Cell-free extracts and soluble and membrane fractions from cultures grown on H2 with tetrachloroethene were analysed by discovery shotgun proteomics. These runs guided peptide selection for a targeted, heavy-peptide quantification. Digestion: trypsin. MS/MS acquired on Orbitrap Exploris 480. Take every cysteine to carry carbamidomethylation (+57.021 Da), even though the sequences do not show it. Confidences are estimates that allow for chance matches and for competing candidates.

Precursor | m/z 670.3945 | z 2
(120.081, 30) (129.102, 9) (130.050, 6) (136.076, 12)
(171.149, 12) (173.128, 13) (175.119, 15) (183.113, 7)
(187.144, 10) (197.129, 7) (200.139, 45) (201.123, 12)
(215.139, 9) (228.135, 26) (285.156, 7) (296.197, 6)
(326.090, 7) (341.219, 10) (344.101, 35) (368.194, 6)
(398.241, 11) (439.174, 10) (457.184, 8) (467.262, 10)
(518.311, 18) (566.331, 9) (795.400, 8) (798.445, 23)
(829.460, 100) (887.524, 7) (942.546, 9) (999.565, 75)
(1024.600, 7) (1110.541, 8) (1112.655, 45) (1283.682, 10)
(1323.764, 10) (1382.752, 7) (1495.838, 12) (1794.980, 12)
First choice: NLLGLPVDIMVR
Match probability: 99%
Chemical formula: C60H106N16O16S
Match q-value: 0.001
Precursor neutral mass: 1338.774 Da
Marked peaks: 175.119 (y1), 518.311 (y4), 829.460 (y7), 942.546 (y8), 999.565 (y9), 1112.655 (y10), 228.135 (b2), 341.219 (b3), 398.241 (b4), 200.139 (a2), 197.129 (int PV)